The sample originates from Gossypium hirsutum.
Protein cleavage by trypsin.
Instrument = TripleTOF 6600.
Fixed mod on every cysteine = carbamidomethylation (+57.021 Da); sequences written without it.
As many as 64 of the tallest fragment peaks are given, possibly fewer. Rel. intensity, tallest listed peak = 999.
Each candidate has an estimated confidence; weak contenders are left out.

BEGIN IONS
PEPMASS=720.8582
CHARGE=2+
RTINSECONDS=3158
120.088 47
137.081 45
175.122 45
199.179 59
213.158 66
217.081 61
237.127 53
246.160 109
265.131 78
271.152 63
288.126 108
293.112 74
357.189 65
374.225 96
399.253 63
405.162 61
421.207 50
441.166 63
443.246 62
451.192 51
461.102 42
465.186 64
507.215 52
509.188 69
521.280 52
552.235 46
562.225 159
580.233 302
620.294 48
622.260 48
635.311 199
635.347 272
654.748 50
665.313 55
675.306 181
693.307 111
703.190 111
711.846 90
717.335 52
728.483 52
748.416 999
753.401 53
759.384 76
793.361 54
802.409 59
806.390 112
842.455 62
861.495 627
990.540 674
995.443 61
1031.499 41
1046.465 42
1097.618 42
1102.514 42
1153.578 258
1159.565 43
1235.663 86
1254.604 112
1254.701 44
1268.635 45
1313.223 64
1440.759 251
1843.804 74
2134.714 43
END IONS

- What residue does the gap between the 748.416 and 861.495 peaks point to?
  The distance between the peaks is 113.079, which fits the residue mass of leucine or isoleucine (L/I), 113.084.

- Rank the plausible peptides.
  ADTYEIINFQAR
Reliability: near certain

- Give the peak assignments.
    748.416 y(6)
  990.540 y(8)
  861.495 y(7)
  580.233 b(5)
  1153.578 y(9)
  675.306 b(6)-H2O
  562.225 b(5)-H2O
  806.390 b(7)
  693.307 b(6)
  246.160 y(2)
  711.846 prec-H2O^2
  293.112 int YE
  509.188 int DTYE
  357.189 y(3)-NH3
  217.081 int DT
  665.313 a(6)
  521.280 y(4)
  552.235 a(5)
  175.122 y(1)

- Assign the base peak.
  m/z 748.416 corresponds to y(6), i.e. the last 6 residues (INFQAR), charge 1+.